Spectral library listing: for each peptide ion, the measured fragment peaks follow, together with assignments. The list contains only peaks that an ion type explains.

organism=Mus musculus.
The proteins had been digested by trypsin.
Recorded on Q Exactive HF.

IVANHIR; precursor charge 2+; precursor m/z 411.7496
110.07 159 immonium H
143.12 41 internal VA-CO
171.11 21 internal VA
175.12 186 y1
185.16 555 a2
213.16 161 b2
270.16 54 y4²⁺
288.20 46 y2
297.16 28 y5-NH3²⁺
305.67 93 y5²⁺
323.15 52 internal ANH
355.21 196 y6²⁺
422.21 102 internal VANH
425.26 76 y3
436.23 15 internal ANHI
539.30 123 y4
593.32 86 y5-NH3
610.34 999 y5
709.41 280 y6
Confidence: 99%

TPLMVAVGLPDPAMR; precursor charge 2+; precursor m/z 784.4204
175.12 253 y1
199.11 90 b2
312.19 352 b3
441.25 111 internal PLMV
443.23 314 b4
474.25 999 y4
542.30 83 b5
595.32 114 b6-H2O
686.33 104 y6
856.44 515 y8
955.50 249 y9
1026.53 437 y10
1125.61 270 y11
1256.64 147 y12
Confidence: 99%

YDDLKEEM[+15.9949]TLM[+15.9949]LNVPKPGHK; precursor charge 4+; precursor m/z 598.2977
110.07 18 immonium H
129.10 203 y1-H2O
130.09 24 y1-NH3
136.08 999 immonium Y
147.11 60 y1
201.12 22 internal DL-CO
226.15 46 internal PK
228.13 36 internal LN
229.12 12 internal DL
233.13 28 internal LM[+15.9949]-CO
251.10 140 a2
261.13 23 internal LM[+15.9949]
279.10 107 b2
332.20 66 y6²⁺
375.17 25 internal M[+15.9949]LN
394.12 46 b3
420.23 39 y4-H2O
438.24 189 y4
495.30 21 y9²⁺
517.29 36 internal PKPGH
536.81 27 y10-CH4SO²⁺
568.82 69 y10²⁺
593.36 23 y11-CH4SO²⁺
625.36 30 y11²⁺
663.39 348 y6
704.70 31 y18³⁺
743.04 24 y19³⁺
743.37 51 y19³⁺ 13C
762.46 31 y7
876.50 49 y8
878.44 19 y15²⁺
989.59 37 y9
1136.62 23 y10
Confidence: 99%